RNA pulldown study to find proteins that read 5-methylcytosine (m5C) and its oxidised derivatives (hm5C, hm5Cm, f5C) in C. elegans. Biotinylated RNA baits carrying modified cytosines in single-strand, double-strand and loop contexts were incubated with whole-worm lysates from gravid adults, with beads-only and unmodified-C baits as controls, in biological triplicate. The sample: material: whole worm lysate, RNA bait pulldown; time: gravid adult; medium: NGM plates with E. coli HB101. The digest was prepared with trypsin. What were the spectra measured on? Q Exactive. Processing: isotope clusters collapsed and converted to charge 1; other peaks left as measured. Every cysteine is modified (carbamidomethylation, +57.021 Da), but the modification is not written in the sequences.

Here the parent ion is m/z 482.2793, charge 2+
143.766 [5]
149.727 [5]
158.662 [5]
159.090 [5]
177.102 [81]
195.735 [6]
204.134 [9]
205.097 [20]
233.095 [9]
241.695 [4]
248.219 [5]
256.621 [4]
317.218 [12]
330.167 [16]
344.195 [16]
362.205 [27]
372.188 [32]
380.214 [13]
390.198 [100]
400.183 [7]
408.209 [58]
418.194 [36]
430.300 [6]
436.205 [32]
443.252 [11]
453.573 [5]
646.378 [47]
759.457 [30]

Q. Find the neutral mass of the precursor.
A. 962.544 Da. Working: subtract the proton mass 1.00728 from the m/z, then multiply by 2.

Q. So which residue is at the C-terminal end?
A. K (lysine).

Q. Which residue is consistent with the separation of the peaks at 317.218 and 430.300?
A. The gap amounts to 113.082; the matching residue is leucine or isoleucine (L/I) at residue mass 113.084.

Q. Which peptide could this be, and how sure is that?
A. GFLSELIGK
Confidence: firm

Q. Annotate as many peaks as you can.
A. 177.10 -> a2; 646.38 -> y6; 759.46 -> y7; 205.10 -> b2; 330.17 -> int(LSE); 317.22 -> y3; 443.25 -> int(LSEL); 204.13 -> y2; 430.30 -> y4

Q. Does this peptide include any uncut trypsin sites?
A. The peptide contains none.

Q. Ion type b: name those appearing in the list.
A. b2.

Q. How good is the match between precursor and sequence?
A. The calculated value is m/z 482.2791, and the resulting error is +0.4 ppm.

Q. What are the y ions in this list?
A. y2, y3, y4, y6 and y7.